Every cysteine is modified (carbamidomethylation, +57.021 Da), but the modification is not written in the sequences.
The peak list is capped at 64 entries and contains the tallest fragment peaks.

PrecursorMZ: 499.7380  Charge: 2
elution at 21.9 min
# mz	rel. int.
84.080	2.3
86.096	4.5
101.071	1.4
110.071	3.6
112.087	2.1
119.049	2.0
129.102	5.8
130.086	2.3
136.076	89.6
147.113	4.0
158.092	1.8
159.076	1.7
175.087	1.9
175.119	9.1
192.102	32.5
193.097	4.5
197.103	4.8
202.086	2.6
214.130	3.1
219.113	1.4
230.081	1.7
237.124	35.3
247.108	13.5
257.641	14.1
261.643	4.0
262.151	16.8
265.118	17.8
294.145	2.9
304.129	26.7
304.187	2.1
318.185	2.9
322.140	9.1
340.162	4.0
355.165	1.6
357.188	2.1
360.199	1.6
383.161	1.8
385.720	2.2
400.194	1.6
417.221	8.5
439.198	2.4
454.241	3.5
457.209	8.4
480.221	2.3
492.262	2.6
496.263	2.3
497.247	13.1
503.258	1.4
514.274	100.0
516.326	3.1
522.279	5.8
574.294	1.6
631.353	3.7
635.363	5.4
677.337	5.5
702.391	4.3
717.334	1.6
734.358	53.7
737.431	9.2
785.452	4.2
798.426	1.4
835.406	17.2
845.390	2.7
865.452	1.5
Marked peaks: 514.274 (y5) | 136.076 (imm(Y)) | 734.358 (y7) | 237.124 (a2) | 304.129 (b3-H2O) | 265.118 (b2) | 835.406 (y8) | 257.641 (y5++) | 247.108 (b2-H2O) | 497.247 (y5-NH3) | 322.140 (b3) | 175.119 (y1) | 417.221 (y4) | 677.337 (y6) | 340.162 (internal PGGQ) | 294.145 (a3) | 112.087 (imm(R-NH3)) | 158.092 (y1-NH3) | 159.076 (internal TG) | 360.199 (y3) | 400.194 (y4-NH3) | 717.334 (y7-NH3) | 101.071 (imm(Q))
Proposed sequence: YTGYPGGQR (0.99)
PTMs: none | Error: -0.3 ppm | Cleavages seen: 7 of 8 | Taxon: Prevotella intermedia | Precursor neutral mass: 997.461 Da | Order taken from the database: G7-Q8
Probably co-isolated: HRVELYADNVRK [z=3] - 147.113 (y1) | 516.326 (y4) | 522.279 (b4) | 631.353 (y5) | 635.363 (b5) | 702.391 (y6) | 798.426 (b6) | 865.452 (y7)

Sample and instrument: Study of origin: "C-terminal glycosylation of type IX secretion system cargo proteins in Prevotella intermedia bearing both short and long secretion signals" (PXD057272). The biological material was derived from Prevotella intermedia ATCC 25611 = DSM 20706. Experimental condition: strain: ATCC 25611; medium: brain-heart infusion and tryptic soy broth with hemin, vitamin K and cysteine; time: 24 h growth. The peptides come from proteins digested with trypsin. Data acquired on Orbitrap Fusion Lumos.